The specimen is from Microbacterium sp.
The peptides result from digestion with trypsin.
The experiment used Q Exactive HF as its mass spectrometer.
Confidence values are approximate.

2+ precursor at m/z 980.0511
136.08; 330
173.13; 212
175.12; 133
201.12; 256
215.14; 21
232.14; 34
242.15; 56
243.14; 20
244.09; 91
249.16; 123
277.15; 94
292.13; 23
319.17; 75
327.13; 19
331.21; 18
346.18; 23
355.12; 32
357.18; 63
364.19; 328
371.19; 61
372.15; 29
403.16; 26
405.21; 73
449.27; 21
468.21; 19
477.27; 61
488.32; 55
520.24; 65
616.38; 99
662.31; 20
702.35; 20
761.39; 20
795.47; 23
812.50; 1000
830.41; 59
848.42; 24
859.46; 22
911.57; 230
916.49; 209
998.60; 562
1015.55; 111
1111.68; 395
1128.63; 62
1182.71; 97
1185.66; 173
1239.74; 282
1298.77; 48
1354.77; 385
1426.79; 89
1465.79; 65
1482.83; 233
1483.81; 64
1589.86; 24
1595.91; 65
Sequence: TVYLQDGALSVPVGATLVR (prob. 0.99)
Mods: none; Formula: C88H147N23O27; Theoretical neutral mass: 1958.0837 Da; Share of listed intensity explained: 82%; Backbone bonds with an ion: 13 of 18; Observed mass: 1958.088 Da; Order taken from the database: T1-V2, P12-V13, G14-A15, T16-V18
Fragment annotation:
136.08; 330 <Y immonium>
173.13; 212 <a2>
175.12; 133 <y1>
201.12; 256 <b2>
215.14; 21 <internal-TL>
232.14; 34 <?>
242.15; 56 <internal-LQ>
243.14; 20 <?>
244.09; 91 <internal-QD>
249.16; 123 <internal-YL-CO>
277.15; 94 <internal-YL>
292.13; 23 <?>
319.17; 75 <?>
327.13; 19 <?>
331.21; 18 <?>
346.18; 23 <b3-H2O>
355.12; 32 <?>
357.18; 63 <internal-LQD>
364.19; 328 <b3>
371.19; 61 <?>
372.15; 29 <internal-QDGA>
403.16; 26 <?>
405.21; 73 <internal-YLQ>
449.27; 21 <?>
468.21; 19 <?>
477.27; 61 <b4>
488.32; 55 <y4>
520.24; 65 <internal-YLQD>
616.38; 99 <y6>
662.31; 20 <?>
702.35; 20 <b6-H2O>
761.39; 20 <?>
795.47; 23 <y8-NH3>
812.50; 1000 <y8>
830.41; 59 <b8-H2O>
848.42; 24 <b8>
859.46; 22 <?>
911.57; 230 <y9>
916.49; 209 <?>
998.60; 562 <y10>
1015.55; 111 <?>
1111.68; 395 <y11>
1128.63; 62 <?>
1182.71; 97 <y12>
1185.66; 173 <?>
1239.74; 282 <y13>
1298.77; 48 <?>
1354.77; 385 <y14>
1426.79; 89 <?>
1465.79; 65 <y15-NH3>
1482.83; 233 <y15>
1483.81; 64 <?>
1589.86; 24 <?>
1595.91; 65 <y16>
Probable co-eluting peptide: LEQYAGLGLVGGATGELVGR, charge 2, m/z 980.53; its peaks: y2 232.14, b2 243.14, y3 331.21, b3 371.19, b6 662.31, y9 859.46, y10 916.49, y11 1015.55, y13 1185.66, y17 1589.86